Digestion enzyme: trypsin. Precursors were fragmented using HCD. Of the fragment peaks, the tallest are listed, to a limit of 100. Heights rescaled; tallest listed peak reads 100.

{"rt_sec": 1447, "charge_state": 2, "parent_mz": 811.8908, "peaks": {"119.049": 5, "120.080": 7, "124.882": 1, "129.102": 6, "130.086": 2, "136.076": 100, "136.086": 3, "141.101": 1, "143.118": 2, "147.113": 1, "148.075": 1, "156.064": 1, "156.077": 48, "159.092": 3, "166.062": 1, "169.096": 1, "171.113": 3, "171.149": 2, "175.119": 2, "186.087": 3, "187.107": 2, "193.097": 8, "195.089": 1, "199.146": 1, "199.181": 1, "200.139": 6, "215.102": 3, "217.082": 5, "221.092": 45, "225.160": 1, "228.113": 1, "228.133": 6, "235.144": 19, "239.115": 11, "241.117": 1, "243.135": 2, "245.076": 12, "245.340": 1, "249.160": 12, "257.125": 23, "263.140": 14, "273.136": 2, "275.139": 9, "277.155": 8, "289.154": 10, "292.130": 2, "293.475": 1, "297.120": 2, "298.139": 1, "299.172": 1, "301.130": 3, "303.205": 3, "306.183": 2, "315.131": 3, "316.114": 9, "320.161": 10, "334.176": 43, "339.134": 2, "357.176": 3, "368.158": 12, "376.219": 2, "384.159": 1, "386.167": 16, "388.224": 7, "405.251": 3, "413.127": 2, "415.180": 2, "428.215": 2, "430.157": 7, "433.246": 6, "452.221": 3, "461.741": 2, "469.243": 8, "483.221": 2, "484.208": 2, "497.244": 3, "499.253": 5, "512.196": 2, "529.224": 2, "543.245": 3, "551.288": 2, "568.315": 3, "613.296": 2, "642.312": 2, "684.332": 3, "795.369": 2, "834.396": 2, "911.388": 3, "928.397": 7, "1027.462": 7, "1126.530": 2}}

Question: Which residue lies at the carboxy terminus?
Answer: Histidine, written H.

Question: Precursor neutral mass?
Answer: Take the m/z, subtract 1.00728, multiply what remains by 2, and you get 1621.767 Da.

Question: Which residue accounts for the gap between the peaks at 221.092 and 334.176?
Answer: The match is leucine or isoleucine (L/I): gap 113.084, residue mass 113.084.

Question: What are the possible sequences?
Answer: YGLYVVDEANIETH (0.99)

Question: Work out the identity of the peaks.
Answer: 136.076 (imm Y), 156.077 (y1), 221.092 (b2), 334.176 (b3), 257.125 (y2), 235.144 (internal YV-CO), 386.167 (y3), 263.140 (internal YV), 368.158 (y3-H2O), 249.160 (internal LY-CO), 245.076 (internal DE), 239.115 (y2-H2O), 316.114 (internal DEA), 193.097 (a2), 277.155 (internal LY), 469.243 (a4), 430.157 (internal DEAN), 1027.462 (y9), 928.397 (y8), 433.246 (internal GLYV), 200.139 (internal NI-CO), 228.133 (internal NI), 499.253 (y4), 217.082 (internal DE-CO), 186.087 (internal AN), 684.332 (y6), 215.102 (internal VD), 497.244 (b4), 171.113 (internal GL), 315.131 (internal EAN), 357.176 (internal NIE), 415.180 (internal VDEA), 243.135 (internal IE), 306.183 (a3), 143.118 (internal GL-CO), 297.120 (internal EAN-H2O), 613.296 (y5), 1126.530 (y10), 795.369 (y7-H2O), 171.149 (internal VV-CO), 428.215 (internal EANI), 187.107 (internal VD-CO), 299.172 (internal ANI), 199.146 (internal VV)